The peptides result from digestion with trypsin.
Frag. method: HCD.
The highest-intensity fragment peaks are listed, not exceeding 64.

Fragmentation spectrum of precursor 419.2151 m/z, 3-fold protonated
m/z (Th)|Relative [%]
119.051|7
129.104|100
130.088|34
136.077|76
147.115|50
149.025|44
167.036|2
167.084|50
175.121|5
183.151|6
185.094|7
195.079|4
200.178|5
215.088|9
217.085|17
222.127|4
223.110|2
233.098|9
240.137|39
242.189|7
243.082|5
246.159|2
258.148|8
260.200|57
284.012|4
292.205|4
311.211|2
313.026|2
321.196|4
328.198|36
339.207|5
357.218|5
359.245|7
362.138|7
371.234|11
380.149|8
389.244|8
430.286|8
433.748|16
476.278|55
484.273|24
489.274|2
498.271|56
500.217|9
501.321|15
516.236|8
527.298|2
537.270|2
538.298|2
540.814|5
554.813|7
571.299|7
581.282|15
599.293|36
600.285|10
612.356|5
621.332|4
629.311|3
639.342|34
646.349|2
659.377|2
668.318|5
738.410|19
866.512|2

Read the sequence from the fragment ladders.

A neutral mass of 1254.623 Da follows from the precursor at m/z 419.2151 with charge 3+.

Here is the y series, read from the C-terminus and starting from water plus a proton (19.018):
y1 147.115: +128.097 = K
y2 260.200: +113.085 = L/I
y3 389.244: +129.044 = E
y4 476.278: +87.034 = S
y5 639.342: +163.064 = Y
y6 738.410: +99.068 = V
y7 866.512: +128.102 = K
Going from the last y ion to the whole peptide (MH+): 389.12 = unidentified residues

What the steps support is [389.12 Da]KVYSELK; they leave the rest open. Any L could be I.

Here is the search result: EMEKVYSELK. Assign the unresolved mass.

EME accounts for the 389.12 gap (calc. 389.126).
Calculated mass 1254.617 Da; observed 1254.623 Da.

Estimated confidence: very strong
Explained peaks: 147.12 (y1), 260.20 (y2), 389.24 (y3), 476.28 (y4), 639.34 (y5), 738.41 (y6), 866.51 (y7), 129.10 (y1-H2O), 130.09 (y1-NH3), 242.19 (y2-H2O), 371.23 (y3-H2O), 621.33 (y5-H2O), 489.27 (y8-H2O++), 243.08 (b2-H2O), 500.22 (b4-H2O), 599.29 (b5-H2O), 233.10 (a2), 362.14 (a3), 217.09 (SE internal), 240.14 (EK-H2O internal), 258.15 (EK internal), 339.21 (EKV-H2O internal), 357.22 (EKV internal), 380.15 (YSE internal), 136.08 (imm. Y)